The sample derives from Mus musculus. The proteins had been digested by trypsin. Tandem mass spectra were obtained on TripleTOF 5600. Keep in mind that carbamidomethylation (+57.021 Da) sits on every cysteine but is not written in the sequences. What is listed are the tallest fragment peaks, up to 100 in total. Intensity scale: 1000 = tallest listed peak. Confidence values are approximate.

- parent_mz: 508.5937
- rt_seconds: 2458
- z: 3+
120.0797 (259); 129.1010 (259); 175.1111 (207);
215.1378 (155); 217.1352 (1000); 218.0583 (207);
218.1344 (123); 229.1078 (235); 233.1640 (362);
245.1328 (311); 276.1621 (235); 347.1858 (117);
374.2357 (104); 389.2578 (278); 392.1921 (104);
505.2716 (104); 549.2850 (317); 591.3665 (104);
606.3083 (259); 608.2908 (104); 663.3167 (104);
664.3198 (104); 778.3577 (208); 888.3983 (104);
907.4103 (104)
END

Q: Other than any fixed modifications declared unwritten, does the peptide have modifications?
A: The answer is no.

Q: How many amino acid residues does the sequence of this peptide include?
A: Number of residues: 14.

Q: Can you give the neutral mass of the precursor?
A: Computed: 1522.759 Da. Method: (m/z − 1.00728) × 3.

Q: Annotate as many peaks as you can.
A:
mz,ion
389.26,y3 +ITR
549.29,y4 +C
606.31,y5 +G
663.32,y6 +G
778.36,y7 +D
245.13,b2 +ML
888.40,y9-H2O
217.14,a2
120.08,F immonium

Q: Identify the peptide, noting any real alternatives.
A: MLFLLGADGGCITR 0.99

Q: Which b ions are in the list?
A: b2.

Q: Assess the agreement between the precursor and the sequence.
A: Theoretical m/z 508.5951; mass error -2.8 ppm.

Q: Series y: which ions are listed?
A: y3, y4, y5, y6 and y7.